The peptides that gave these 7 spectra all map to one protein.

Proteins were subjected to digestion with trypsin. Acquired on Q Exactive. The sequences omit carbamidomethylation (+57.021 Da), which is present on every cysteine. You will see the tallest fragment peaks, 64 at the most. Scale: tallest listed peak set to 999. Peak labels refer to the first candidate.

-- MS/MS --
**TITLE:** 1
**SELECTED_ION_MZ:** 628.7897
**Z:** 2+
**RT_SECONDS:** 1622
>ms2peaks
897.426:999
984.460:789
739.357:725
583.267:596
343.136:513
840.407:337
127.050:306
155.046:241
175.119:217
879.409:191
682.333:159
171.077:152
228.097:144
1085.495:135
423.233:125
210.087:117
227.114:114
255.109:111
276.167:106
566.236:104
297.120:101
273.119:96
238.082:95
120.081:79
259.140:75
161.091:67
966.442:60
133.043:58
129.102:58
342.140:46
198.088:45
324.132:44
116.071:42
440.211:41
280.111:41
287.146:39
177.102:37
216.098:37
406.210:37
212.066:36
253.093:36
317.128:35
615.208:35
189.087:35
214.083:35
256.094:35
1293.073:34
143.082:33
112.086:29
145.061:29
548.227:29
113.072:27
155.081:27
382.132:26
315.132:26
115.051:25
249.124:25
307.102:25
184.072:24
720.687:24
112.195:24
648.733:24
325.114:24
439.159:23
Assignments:
ion	m/z
y1	175.119
y2	276.167
y3	423.233
y4	583.267
y5	682.333
y6	739.357
y7	840.407
y8	897.426
y9	984.460
y10	1085.495
b3	273.119
y2-NH3	259.140
y3-NH3	406.210
y4-NH3	566.236
y8-H2O	879.409
y8-H2O++	440.211
y9-H2O	966.442
b2-NH3	155.046
b3-H2O	255.109
b3-NH3	256.094
b4-H2O	342.140
internal SG-H2O	127.050
internal SG	145.061
internal TS-CO	161.091
internal TS-H2O	171.077
internal TS	189.087
internal NT-H2O	198.088
internal NT	216.098
internal FT	249.124
internal GVC	317.128
imm. R-NH3	112.086
imm. F	120.081
imm. C(cam)	133.043
Suggested sequence: GNTSGTGVCFTR
Match confidence: high, 99%

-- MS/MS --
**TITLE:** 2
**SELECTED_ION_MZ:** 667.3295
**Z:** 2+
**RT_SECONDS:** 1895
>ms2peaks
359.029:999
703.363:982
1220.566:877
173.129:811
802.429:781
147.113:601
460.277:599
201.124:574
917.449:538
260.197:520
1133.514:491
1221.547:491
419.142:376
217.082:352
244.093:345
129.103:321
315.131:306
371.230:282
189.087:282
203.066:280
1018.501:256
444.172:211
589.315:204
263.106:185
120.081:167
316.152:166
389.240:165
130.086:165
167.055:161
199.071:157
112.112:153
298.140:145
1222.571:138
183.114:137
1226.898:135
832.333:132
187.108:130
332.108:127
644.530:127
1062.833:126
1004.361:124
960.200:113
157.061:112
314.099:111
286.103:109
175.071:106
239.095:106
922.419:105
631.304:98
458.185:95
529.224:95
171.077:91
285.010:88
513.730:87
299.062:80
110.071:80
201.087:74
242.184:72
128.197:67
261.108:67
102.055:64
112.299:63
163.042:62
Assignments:
ion	m/z
y1	147.113
y2	260.197
y3	389.240
y4	460.277
y5	589.315
y6	703.363
y7	802.429
y8	917.449
y9	1018.501
y11	1220.566
b2	201.124
b3	316.152
y1-H2O	129.103
y1-NH3	130.086
y2-H2O	242.184
y3-H2O	371.230
b2-H2O	183.114
b3-H2O	298.140
a2	173.129
internal SD-CO	175.071
internal DT-CO	189.087
internal DT-H2O	199.071
internal EA	201.087
internal SD	203.066
internal DT	217.082
internal NE	244.093
internal DTD-H2O	314.099
internal NEA	315.131
internal DTD	332.108
internal SDTD	419.142
internal NEAE	444.172
internal DVNE	458.185
imm. E	102.055
Suggested sequence: ISDTDVNEAELK
Match confidence: high, 99%

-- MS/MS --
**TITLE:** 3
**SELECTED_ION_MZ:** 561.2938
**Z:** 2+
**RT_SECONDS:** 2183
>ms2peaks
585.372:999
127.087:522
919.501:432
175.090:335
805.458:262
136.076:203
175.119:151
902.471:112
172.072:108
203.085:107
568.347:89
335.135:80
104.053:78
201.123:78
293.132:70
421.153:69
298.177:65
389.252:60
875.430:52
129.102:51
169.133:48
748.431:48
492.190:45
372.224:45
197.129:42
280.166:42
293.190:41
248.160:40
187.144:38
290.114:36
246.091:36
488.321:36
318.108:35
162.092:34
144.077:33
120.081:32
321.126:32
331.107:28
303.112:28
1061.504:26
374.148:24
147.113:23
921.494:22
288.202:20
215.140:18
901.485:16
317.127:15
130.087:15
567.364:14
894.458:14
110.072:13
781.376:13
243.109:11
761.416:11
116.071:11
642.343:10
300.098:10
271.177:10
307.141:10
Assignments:
ion	m/z
y1	175.119
y2	288.202
y3	389.252
y4	488.321
y5	585.372
y5++	293.190
y6	748.431
y7	805.458
y8	919.501
b2	203.085
b3	317.127
b4	374.148
y2-NH3	271.177
y3-NH3	372.224
y5-H2O	567.364
y5-NH3	568.347
y8-H2O	901.485
y8-NH3	902.471
b3-NH3	300.098
a2	175.090
internal NG-CO	144.077
internal PV-CO	169.133
internal NG	172.072
internal TI-CO	187.144
internal PV	197.129
internal VT	201.123
internal TI	215.140
internal MN	246.091
internal PVT-H2O	280.166
internal PVT	298.177
internal MNG	303.112
internal NGY	335.135
imm. M	104.053
imm. Y	136.076
Suggested sequence: AMNGYPVTIR
Match confidence: high, 99%

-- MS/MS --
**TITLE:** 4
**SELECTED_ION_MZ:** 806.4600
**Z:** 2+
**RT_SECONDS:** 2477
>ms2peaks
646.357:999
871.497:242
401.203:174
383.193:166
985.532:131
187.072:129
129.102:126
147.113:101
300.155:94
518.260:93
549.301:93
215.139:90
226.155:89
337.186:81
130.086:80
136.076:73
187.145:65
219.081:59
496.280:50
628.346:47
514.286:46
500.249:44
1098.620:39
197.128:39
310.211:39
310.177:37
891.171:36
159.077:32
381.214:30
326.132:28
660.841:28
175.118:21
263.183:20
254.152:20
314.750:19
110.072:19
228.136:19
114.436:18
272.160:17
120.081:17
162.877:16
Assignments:
ion	m/z
y1	147.113
y2	310.177
y3	381.214
y5	549.301
y6	646.357
y8	871.497
y9	985.532
y10	1098.620
b2	187.072
b3	300.155
b4	401.203
b5	514.286
y1-H2O	129.102
y1-NH3	130.086
b4-H2O	383.193
b5-H2O	496.280
a2	159.077
a3	272.160
internal LT-CO	187.145
internal LT-H2O	197.128
internal LT	215.139
internal PK	226.155
internal IN	228.136
internal PPAA	337.186
internal PPAAY	500.249
imm. Y	136.076
Suggested sequence: GELTLINPKPPAAYK
Match confidence: high, 99%

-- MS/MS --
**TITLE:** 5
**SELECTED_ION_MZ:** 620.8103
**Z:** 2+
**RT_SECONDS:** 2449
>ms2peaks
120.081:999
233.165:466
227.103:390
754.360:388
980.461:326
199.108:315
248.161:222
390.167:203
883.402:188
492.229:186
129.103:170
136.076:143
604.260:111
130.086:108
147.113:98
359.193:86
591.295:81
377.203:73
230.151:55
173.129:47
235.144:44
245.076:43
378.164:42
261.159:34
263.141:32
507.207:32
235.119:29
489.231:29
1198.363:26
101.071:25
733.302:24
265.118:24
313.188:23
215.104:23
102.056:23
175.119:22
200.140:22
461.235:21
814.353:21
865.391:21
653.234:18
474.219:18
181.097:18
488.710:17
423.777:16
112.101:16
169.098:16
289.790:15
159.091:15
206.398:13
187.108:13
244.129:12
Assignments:
ion	m/z
y1	147.113
y2	248.161
y3	377.203
y4	492.229
y5	591.295
y6	754.360
y7	883.402
y8	980.461
b2	261.159
y1-H2O	129.103
y1-NH3	130.086
y2-H2O	230.151
y3-H2O	359.193
y4-H2O	474.219
y7-H2O	865.391
a2	233.165
internal VD-CO	187.108
internal PE-CO	199.108
internal VD	215.104
internal PE	227.103
internal YV-CO	235.144
internal DE	245.076
internal YV	263.141
internal YVD	378.164
internal PEY	390.167
internal PEYV	489.231
internal EYVD	507.207
internal PEYVD	604.260
internal PEYVDE	733.302
imm. E	102.056
imm. F	120.081
imm. Y	136.076
Suggested sequence: FLPEYVDETK
Match confidence: high, 99%

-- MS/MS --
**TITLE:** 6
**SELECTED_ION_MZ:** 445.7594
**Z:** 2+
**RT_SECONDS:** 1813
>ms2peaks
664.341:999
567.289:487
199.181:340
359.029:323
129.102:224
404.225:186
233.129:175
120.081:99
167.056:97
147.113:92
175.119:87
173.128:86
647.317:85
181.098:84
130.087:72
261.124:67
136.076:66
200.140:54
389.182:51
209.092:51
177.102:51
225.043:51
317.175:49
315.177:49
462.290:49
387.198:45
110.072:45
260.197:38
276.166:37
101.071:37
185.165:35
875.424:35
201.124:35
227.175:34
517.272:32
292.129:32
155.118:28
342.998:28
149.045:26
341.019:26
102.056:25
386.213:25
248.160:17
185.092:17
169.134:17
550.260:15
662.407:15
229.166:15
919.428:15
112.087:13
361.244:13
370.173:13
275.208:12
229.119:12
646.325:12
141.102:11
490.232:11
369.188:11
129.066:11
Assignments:
ion	m/z
y1	175.119
y2	276.166
y3	404.225
y4	567.289
y5	664.341
b2	227.175
y3-H2O	386.213
y3-NH3	387.198
y4-NH3	550.260
y5-H2O	646.325
y5-NH3	647.317
a2	199.181
internal PY-CO	233.129
internal PY	261.124
internal YQ	292.129
internal PYQ	389.182
internal PYQT	490.232
imm. Q	101.071
imm. R-NH3	112.087
imm. Y	136.076
Suggested sequence: LLPYQTR
Match confidence: high, 99%

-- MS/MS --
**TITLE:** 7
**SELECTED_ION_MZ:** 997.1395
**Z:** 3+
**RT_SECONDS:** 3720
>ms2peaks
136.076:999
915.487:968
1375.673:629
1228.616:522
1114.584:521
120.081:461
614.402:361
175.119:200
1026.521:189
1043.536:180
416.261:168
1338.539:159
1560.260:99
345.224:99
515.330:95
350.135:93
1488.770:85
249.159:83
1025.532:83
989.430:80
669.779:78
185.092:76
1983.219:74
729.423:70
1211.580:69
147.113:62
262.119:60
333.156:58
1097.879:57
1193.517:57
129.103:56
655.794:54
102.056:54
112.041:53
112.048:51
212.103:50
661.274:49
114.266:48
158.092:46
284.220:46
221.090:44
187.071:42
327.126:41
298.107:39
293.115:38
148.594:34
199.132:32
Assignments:
ion	m/z
y1	175.119
y3	345.224
y4	416.261
y5	515.330
y6	614.402
y7	729.423
y9	915.487
y10	1043.536
y11	1114.584
y12	1228.616
y13	1375.673
y14	1488.770
b3	327.126
b9	989.430
b12	1338.539
b12++	669.779
y1-NH3	158.092
y10-H2O	1025.532
y10-NH3	1026.521
y12-NH3	1211.580
b12-NH3++	661.274
a2	185.092
internal GE	187.071
internal PN	212.103
internal YG	221.090
internal FN	262.119
internal FNA	333.156
internal YGE	350.135
imm. E	102.056
imm. F	120.081
imm. Y	136.076
Suggested sequence: DPNSGKNEFYGEYLFNAQGEDVVAGIR
Match confidence: high, 99%

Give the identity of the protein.
Pyruvate, phosphate dikinase (ppdK, S6A7V9, Treponema pedis).

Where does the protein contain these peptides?
ISDTDVNEAELK (182-193), GNTSGTGVCFTR (263-274), DPNSGKNEFYGEYLFNAQGEDVVAGIR (275-301), GELTLINPKPPAAYK (525-539), LLPYQTR (612-618), AMNGYPVTIR (626-635), FLPEYVDETK (804-813).

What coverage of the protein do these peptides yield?
10% coverage, from 93 of 939 residues.